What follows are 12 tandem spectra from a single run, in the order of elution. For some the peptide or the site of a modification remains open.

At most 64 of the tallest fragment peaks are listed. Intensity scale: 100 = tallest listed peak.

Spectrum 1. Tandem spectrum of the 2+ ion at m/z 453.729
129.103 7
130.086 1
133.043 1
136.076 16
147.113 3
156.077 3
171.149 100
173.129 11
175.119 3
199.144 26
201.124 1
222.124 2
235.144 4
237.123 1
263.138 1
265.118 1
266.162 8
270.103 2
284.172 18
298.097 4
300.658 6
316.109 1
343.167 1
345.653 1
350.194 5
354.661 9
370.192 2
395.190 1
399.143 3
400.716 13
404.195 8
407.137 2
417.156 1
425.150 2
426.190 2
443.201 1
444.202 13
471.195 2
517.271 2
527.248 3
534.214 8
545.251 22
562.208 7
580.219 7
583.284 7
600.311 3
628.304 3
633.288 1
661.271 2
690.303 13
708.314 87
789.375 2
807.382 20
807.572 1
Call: VVYTC(+57.02)HK
Match confidence: 99%
Alternative assignments: nothing close
Annotated peaks:
171.149 a(2)
708.314 y(5)
199.144 b(2)
545.251 y(4)
807.382 y(6)
284.172 y(2)
136.076 Y immonium
444.202 y(3)
690.303 y(5)-H2O
354.661 y(5)²⁺
266.162 y(2)-H2O
404.195 y(6)²⁺
129.103 y(1)-H2O
562.208 YTC(+57.02)H internal
298.097 C(+57.02)H internal
235.144 VY-CO internal
147.113 y(1)
399.143 TC(+57.02)H internal
407.137 YTC(+57.02)-H2O internal
789.375 y(6)-H2O
426.190 y(3)-H2O
270.103 C(+57.02)H-CO internal
425.150 YTC(+57.02) internal
237.123 YT-CO internal
265.118 YT internal
133.043 C(cam) immonium
130.086 y(1)-NH3
395.190 y(6)-H2O²⁺
263.138 VY internal
345.653 y(5)-H2O²⁺

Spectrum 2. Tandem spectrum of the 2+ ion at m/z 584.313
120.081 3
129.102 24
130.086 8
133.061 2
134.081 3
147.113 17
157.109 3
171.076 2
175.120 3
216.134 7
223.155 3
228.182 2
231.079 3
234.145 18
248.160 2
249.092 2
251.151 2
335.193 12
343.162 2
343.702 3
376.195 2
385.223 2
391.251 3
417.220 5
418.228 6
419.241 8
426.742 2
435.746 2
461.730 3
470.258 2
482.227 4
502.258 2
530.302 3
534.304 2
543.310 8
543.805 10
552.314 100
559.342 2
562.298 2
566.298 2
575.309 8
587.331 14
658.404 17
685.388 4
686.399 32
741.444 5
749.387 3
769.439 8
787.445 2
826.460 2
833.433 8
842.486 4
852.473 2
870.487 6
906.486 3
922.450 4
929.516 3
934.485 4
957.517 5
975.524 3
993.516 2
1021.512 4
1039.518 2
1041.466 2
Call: RVYPSVMTSK
Match confidence: 90%
Alternative assignments: nothing close
Annotated peaks:
129.102 y(1)-H2O
234.145 y(2)
147.113 y(1)
335.193 y(3)
419.241 b(3)
833.433 b(7)
130.086 y(1)-NH3
575.309 p-H2O²⁺
216.134 y(2)-H2O
417.220 b(7)²⁺
934.485 b(8)
1021.512 b(9)
749.387 y(7)
906.486 a(8)
993.516 y(9)-H2O
228.182 a(2)
502.258 b(9)-H2O²⁺

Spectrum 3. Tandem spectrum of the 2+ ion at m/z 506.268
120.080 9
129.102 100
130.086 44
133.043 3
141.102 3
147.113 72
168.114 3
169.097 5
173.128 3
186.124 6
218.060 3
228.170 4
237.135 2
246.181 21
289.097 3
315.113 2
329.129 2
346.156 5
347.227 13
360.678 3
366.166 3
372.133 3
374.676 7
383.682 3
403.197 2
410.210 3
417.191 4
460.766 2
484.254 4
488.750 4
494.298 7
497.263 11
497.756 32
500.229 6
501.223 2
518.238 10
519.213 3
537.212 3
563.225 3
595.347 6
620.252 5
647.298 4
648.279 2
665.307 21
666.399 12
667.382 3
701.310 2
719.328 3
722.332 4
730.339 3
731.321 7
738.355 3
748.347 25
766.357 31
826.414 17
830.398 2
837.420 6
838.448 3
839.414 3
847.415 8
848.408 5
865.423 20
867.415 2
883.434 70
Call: KGC(+57.02)ATFTVK
Match confidence: 99%
Alternative assignments: nothing close
Annotated peaks:
129.102 y(1)-H2O
147.113 y(1)
883.434 y(8)
130.086 y(1)-NH3
497.756 p-NH3²⁺
766.357 b(7)
748.347 b(7)-H2O
246.181 y(2)
665.307 b(6)
865.423 b(8)
826.414 y(7)
347.227 y(3)
497.263 p-H2O²⁺
518.238 b(5)
120.080 F immonium
847.415 b(8)-H2O
494.298 y(4)
374.676 b(7)-H2O²⁺
595.347 y(5)
500.229 b(5)-H2O
186.124 b(2)
169.097 b(2)-NH3
346.156 b(3)
417.191 b(4)
228.170 y(2)-H2O
647.298 b(6)-H2O
289.097 GC(+57.02)A internal
218.060 GC(+57.02) internal
383.682 b(7)²⁺
168.114 b(2)-H2O
133.043 C(cam) immonium
329.129 b(3)-NH3
648.279 b(6)-NH3

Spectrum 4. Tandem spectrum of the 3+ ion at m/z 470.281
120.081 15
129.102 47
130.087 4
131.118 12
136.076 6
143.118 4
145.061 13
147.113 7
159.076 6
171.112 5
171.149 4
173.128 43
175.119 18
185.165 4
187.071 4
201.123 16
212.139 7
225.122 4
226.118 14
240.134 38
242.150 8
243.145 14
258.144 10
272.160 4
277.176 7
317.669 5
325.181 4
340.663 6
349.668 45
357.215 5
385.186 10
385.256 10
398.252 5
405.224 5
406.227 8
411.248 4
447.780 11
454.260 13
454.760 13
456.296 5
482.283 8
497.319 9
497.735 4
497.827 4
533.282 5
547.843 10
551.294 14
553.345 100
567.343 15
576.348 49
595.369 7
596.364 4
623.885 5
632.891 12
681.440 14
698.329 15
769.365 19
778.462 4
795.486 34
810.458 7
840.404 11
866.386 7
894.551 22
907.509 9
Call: GSLGTVVNKPAPLR
Match confidence: 99%
Alternative assignments: nothing close
Annotated peaks:
553.345 y(5)
576.348 y(11)²⁺
173.128 SL-CO internal
240.134 b(3)-H2O
795.486 y(7)
894.551 y(8)
175.119 y(1)
201.123 SL internal
567.343 y(11)-H2O²⁺
681.440 y(6)
243.145 NK internal
145.061 b(2)
632.891 y(12)²⁺
447.780 y(8)²⁺
258.144 b(3)
547.843 y(10)²⁺
385.256 y(3)
277.176 y(5)²⁺
159.076 GT internal
623.885 y(12)-H2O²⁺
357.215 GTVV internal
171.112 LG internal
456.296 y(4)
272.160 LGT internal
778.462 y(7)-NH3
143.118 LG-CO internal

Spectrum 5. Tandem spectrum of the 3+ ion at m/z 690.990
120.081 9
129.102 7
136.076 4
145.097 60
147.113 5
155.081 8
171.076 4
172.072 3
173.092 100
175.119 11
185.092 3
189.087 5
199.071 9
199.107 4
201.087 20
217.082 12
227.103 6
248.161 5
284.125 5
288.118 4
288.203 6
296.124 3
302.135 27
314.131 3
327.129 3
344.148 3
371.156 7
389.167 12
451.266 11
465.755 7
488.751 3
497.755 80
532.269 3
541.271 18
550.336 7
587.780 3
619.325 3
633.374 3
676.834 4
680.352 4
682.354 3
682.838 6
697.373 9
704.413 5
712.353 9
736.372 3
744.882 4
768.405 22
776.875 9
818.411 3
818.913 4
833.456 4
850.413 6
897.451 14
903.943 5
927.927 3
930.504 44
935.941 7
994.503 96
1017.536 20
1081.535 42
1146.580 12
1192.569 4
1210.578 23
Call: AEGNFEADM(+15.99)NNRPLTFTK
Match confidence: 90%
Alternative assignments: nothing close
Annotated peaks:
173.092 a(2)
201.087 b(2)
776.875 y(13)²⁺
712.353 y(12)²⁺
120.081 F immonium
935.941 y(16)²⁺
129.102 y(1)-H2O
850.413 y(14)²⁺
248.161 y(2)
147.113 y(1)
903.943 y(16)-CH4SO²⁺
680.352 y(12)-CH4SO²⁺
676.834 y(11)²⁺
818.913 y(14)-CH4SO²⁺ 13C
619.325 y(10)²⁺
818.411 y(14)-CH4SO²⁺
Probably mixed in: TAESPEAM(+15.99)VYLR, 2+, precursor 691.83. Ions: y(1) 175.119, y(2) 288.203, b(3) 302.135, b(4) 389.167, y(3) 451.266, y(4) 550.336, y(5) 697.373, y(6) 768.405, y(7) 897.451, y(8) 994.503, y(9) 1081.535, y(10) 1210.578

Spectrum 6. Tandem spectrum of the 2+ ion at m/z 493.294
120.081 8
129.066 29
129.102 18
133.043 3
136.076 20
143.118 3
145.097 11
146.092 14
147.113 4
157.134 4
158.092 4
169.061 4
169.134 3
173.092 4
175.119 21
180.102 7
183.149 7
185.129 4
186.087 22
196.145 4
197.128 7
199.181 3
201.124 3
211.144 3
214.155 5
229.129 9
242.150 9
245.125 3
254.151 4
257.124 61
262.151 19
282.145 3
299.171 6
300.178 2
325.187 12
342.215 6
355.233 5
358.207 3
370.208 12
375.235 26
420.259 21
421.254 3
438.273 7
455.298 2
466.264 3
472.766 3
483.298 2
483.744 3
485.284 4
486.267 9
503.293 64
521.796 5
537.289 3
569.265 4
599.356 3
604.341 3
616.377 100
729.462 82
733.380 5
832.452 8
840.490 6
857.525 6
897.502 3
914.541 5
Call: QQLLITGGR
Match confidence: 98%
Alternative assignments: nothing close
Annotated peaks:
616.377 y(6)
729.462 y(7)
503.293 y(5)
257.124 b(2)
175.119 y(1)
420.259 y(8)-H2O²⁺
370.208 b(3)
242.150 QL internal
486.267 y(5)-NH3
229.129 a(2)
857.525 y(8)
840.490 y(8)-NH3
342.215 a(3)
355.233 QLL internal
214.155 QL-CO internal
485.284 y(5)-H2O
158.092 y(1)-NH3
466.264 b(4)-NH3
599.356 y(6)-NH3
300.178 y(6)-NH3²⁺

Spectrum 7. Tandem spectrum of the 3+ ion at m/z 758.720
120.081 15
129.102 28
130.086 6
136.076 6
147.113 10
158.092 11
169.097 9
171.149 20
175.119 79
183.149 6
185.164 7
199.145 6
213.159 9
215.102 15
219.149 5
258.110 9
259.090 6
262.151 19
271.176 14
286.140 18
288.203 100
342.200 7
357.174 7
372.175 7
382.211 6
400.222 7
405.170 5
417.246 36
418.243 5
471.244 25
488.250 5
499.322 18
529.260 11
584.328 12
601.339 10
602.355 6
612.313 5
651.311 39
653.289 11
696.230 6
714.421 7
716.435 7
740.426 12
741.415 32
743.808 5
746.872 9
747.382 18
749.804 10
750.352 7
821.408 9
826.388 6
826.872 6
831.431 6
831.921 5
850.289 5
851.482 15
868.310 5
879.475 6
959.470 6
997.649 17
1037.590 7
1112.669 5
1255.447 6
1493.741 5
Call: VVGNM(+15.99)GDAMEAADPAIKNTLLK
Match confidence: 45%
Alternative assignments: VVGNMGDAM(+15.99)EAADPAIKNTLLK, 15%
Annotated peaks (top candidate):
129.102 y(1)-H2O
171.149 a(2)
499.322 y(9)²⁺
997.649 y(9)
147.113 y(1)
879.475 y(17)²⁺
130.086 y(1)-NH3
199.145 b(2)
1112.669 y(10)

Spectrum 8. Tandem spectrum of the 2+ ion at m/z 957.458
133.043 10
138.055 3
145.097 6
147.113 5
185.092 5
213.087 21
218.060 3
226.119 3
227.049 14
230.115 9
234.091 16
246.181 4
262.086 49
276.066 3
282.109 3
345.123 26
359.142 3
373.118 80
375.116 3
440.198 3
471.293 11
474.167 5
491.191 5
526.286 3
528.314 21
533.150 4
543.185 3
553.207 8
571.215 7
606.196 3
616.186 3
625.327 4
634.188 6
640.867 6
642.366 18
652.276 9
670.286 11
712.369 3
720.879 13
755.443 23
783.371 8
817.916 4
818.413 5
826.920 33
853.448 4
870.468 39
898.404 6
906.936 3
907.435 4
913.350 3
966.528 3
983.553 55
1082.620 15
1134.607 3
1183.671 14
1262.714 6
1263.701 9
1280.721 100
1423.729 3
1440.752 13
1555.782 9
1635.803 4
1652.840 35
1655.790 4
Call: TC(+57.02)PDC(+57.02)PTVIDLNGPQVK
Match confidence: 99%
Alternative assignments: nothing close
Annotated peaks:
1280.721 y(12)
373.118 C(+57.02)PD internal
983.553 y(9)
262.086 b(2)
870.468 y(8)
1652.840 y(15)
826.920 y(15)²⁺
755.443 y(7)
528.314 y(5)
213.087 PD internal
234.091 a(2)
1082.620 y(10)
1183.671 y(11)
1440.752 y(13)
720.879 y(13)²⁺
471.293 y(4)
670.286 PDC(+57.02)PTV internal
133.043 C(cam) immonium
1263.701 y(12)-NH3
1555.782 y(14)
571.215 PDC(+57.02)PT internal
1262.714 y(12)-H2O
640.867 y(12)²⁺
147.113 y(1)
818.413 y(15)-NH3²⁺
474.167 b(4)
185.092 PD-CO internal
907.435 y(16)²⁺ 13C
1635.803 y(15)-NH3
246.181 y(2)
817.916 y(15)-H2O²⁺
533.150 C(+57.02)PDC(+57.02) internal
853.448 y(8)-NH3
625.327 y(6)-NH3
359.142 b(3)
966.528 y(9)-NH3
906.936 y(16)²⁺
276.066 DC(+57.02) internal
616.186 b(5)-H2O
712.369 y(13)-NH3²⁺
526.286 PTVID internal
913.350 b(8)-H2O
226.119 PQ internal
1423.729 y(13)-NH3

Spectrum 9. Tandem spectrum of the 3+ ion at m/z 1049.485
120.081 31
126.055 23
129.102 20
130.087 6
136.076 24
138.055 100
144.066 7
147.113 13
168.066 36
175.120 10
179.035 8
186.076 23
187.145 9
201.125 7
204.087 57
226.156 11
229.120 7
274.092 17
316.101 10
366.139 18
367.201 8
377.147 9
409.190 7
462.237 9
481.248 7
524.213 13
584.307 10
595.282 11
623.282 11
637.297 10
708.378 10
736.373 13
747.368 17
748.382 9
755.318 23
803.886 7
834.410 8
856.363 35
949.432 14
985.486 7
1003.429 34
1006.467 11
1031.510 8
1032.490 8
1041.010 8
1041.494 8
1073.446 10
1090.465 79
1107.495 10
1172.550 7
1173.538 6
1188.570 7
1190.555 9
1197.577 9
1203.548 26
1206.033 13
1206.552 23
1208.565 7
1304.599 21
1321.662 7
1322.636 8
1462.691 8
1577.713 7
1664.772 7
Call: LDGGFFVPKQETYSDGTTLSFTC(+57.02)NNGYK
Match confidence: 99%
Alternative assignments: nothing close
Annotated peaks:
1090.465 y(9)
856.363 y(7)
1003.429 y(8)
120.081 F immonium
1203.548 y(10)
136.076 Y immonium
755.318 y(6)
1304.599 y(11)
129.102 y(1)-H2O
747.368 PKQETY internal
1206.033 y(21)²⁺
147.113 y(1)
736.373 b(7)
595.282 y(5)
584.307 PKQET internal
1073.446 y(9)-NH3
708.378 a(7)
637.297 b(6)
377.147 DGGF internal
367.201 y(3)
1462.691 y(13)
409.190 GGFF internal
1577.713 y(14)
201.125 a(2)
229.120 b(2)
481.248 y(4)
130.087 y(1)-NH3

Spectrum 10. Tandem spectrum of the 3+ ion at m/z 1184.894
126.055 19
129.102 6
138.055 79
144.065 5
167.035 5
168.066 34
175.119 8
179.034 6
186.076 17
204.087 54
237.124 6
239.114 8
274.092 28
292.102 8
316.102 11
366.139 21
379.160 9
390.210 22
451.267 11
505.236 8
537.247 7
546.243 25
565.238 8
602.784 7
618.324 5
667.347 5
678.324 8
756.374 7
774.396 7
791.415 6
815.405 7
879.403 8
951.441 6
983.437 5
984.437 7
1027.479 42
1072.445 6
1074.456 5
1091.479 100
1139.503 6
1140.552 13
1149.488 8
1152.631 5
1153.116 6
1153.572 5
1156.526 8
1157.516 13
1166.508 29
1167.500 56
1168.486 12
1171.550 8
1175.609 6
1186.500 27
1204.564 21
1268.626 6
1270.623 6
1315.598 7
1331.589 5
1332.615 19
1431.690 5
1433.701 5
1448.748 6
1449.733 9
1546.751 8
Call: TYNWLLC(+57.02)PKGEALTEETDVQLPDNM(+15.99)IDGSAR
Match confidence: 99%
Alternative assignments: nothing close
Annotated peaks:
1091.479 y(10)
1027.479 y(10)-CH4SO
546.243 y(10)²⁺
390.210 y(4)
1204.564 y(11)
1332.615 y(12)
379.160 b(3)
565.238 b(4)
175.119 y(1)
505.236 y(5)
879.403 y(8)
678.324 b(5)
815.405 b(14)-H2O²⁺
1315.598 y(12)-NH3
602.784 y(11)²⁺
537.247 a(4)
791.415 b(6)
1268.626 y(12)-CH4SO
237.124 a(2)
951.441 b(7)
1431.690 y(13)
618.324 y(6)
1074.456 y(10)-NH3
1433.701 b(12)

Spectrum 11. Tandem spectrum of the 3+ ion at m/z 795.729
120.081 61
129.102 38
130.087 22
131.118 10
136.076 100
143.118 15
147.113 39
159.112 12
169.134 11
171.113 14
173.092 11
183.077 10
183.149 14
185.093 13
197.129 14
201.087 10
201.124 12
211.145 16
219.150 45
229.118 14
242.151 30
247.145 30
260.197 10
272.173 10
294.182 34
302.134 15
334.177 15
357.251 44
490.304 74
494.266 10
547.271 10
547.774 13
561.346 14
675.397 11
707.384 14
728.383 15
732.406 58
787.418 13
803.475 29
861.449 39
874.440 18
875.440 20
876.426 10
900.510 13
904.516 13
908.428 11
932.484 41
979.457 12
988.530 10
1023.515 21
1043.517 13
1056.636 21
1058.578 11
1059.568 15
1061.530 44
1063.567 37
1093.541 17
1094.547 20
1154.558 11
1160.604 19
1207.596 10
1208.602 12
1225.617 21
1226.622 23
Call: FVSPLYTTNMAVEAEGNAPVFK
Match confidence: 99%
Alternative assignments: nothing close
Annotated peaks:
136.076 Y immonium
490.304 y(4)
120.081 F immonium
732.406 y(7)
219.150 a(2)
1061.530 y(10)
932.484 y(9)
147.113 y(1)
861.449 y(8)
129.102 y(1)-H2O
294.182 y(2)
247.145 b(2)
130.087 y(1)-NH3
1023.515 b(9)
1160.604 y(11)
211.145 PL internal
334.177 b(3)
143.118 AV-CO internal
171.113 AV internal
229.118 VE internal
561.346 y(5)
707.384 b(6)
183.149 PL-CO internal
197.129 y(3)²⁺
185.093 SP internal
1043.517 y(10)-H2O
1208.602 b(11)-H2O 13C
201.124 VE-CO internal
173.092 EA-CO internal
1154.558 b(10)
201.087 EA internal
183.077 EA-H2O internal
1207.596 b(11)-H2O

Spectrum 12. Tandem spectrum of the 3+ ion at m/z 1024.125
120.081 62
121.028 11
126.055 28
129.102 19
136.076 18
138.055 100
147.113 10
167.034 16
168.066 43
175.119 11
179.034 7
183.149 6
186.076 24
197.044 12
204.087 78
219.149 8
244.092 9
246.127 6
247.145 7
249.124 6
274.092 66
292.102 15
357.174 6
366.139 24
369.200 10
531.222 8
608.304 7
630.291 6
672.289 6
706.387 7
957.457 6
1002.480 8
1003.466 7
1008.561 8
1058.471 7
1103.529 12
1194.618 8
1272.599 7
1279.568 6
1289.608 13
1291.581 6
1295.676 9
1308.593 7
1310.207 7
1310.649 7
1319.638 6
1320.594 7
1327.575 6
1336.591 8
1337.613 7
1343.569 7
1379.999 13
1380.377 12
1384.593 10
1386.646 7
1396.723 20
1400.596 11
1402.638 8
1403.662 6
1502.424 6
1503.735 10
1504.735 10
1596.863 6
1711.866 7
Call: C(+57.02)LQEVGAETSFSTFLGPDYM(+15.99)NAM(+15.99)NSLR
Match confidence: 60%
Alternative assignments: nothing close
Annotated peaks:
120.081 F immonium
136.076 Y immonium
175.119 y(1)
1400.596 y(12)
1336.591 y(12)-CH4SO
531.222 b(4)
1343.569 y(11)
672.289 y(11)²⁺
630.291 b(5)
246.127 a(2)
1279.568 y(11)-CH4SO

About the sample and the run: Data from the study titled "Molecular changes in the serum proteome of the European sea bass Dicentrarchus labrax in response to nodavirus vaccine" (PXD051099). Species of origin: Dicentrarchus labrax. The sample: material: blood serum. Protein digestion was performed with trypsin. Which instrument? Orbitrap Exploris 480.